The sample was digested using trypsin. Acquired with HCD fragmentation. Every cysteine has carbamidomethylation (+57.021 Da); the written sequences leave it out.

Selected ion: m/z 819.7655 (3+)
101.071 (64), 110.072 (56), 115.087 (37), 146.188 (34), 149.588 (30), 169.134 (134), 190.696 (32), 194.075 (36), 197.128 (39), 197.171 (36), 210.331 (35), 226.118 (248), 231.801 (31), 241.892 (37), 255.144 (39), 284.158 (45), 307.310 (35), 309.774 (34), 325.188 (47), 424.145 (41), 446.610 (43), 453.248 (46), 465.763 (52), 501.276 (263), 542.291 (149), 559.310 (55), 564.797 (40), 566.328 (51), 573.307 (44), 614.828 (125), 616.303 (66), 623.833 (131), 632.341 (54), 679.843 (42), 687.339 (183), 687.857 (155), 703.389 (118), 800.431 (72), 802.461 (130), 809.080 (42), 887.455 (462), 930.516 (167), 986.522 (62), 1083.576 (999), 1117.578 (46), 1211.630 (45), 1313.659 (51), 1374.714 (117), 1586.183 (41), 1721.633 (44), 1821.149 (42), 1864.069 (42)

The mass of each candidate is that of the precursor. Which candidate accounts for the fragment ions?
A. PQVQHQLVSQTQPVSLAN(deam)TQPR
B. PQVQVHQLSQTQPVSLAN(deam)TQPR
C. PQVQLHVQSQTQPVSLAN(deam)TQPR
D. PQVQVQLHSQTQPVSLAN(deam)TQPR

The answer is C. Matching the b and y ions to the spectrum gives 18 for A, 18 for B, 21 for C and 18 for D.

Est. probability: 98%
Peak annotations: 1083.576 = y10 | 887.455 = y8 | 501.276 = y4 | 226.118 = b2 | 687.339 = y6 | 930.516 = b8 | 687.857 = b12++ | 542.291 = y10++ | 169.134 = int(PV-CO) | 623.833 = b11++ | 802.461 = b7 | 614.828 = b11-H2O++ | 703.389 = b6 | 1374.714 = b12 | 800.431 = y7 | 616.303 = y5 | 101.071 = immonium Q | 986.522 = y9 | 110.072 = immonium H | 465.763 = b8++ | 566.328 = b5 | 325.188 = b3 | 453.248 = b4 | 1211.630 = y11 | 284.158 = int(PVS) | 573.307 = b10++ | 564.797 = b10-NH3++ | 197.128 = int(PV) | 255.144 = y2-NH3